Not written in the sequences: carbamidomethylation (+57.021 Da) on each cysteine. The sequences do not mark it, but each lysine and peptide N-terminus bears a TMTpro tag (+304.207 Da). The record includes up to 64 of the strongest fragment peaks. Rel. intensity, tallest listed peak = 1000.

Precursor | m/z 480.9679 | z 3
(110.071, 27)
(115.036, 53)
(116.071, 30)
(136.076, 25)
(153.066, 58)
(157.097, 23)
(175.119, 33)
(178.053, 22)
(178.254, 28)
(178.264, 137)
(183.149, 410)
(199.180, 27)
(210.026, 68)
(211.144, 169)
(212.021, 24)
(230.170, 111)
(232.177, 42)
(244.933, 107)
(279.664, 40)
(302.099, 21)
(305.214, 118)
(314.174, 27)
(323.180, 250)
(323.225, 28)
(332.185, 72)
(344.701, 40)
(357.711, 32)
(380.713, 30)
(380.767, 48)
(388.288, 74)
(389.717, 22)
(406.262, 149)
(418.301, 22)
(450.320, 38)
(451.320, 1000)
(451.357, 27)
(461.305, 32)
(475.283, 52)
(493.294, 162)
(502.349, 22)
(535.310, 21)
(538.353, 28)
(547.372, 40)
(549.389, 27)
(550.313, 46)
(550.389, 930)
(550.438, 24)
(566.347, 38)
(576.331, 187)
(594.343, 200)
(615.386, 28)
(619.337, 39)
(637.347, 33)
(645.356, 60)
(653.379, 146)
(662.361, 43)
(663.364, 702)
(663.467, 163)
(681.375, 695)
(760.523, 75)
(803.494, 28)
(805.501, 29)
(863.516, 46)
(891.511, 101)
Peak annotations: y1 (451.320), y2 (550.389), y3 (663.467), y4 (760.523), y4^2 (380.767), b1 (406.262), b2 (493.294), b3 (594.343), b4 (681.375), b6 (891.511), b2-H2O (475.283), b3-H2O (576.331), b4-H2O (663.364), a3 (566.347), a4 (653.379), a6 (863.516), int. PI-CO (183.149), int. PI (211.144), intact tag (305.214)
Suggested sequence: TSTSPIVK
Match probability: 99%
Modified residues: only the fixed ones | Intensity explained: 73% | Neutral mass: 1439.882 Da

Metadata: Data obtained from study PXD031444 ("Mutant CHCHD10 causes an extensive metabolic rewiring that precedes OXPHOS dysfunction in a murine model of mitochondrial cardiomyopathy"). This sample is of Mus musculus origin. Sample details: material: heart. The protein sample was treated with trypsin for digestion. Mass spectrometer Orbitrap Fusion Lumos, fragmentation HCD.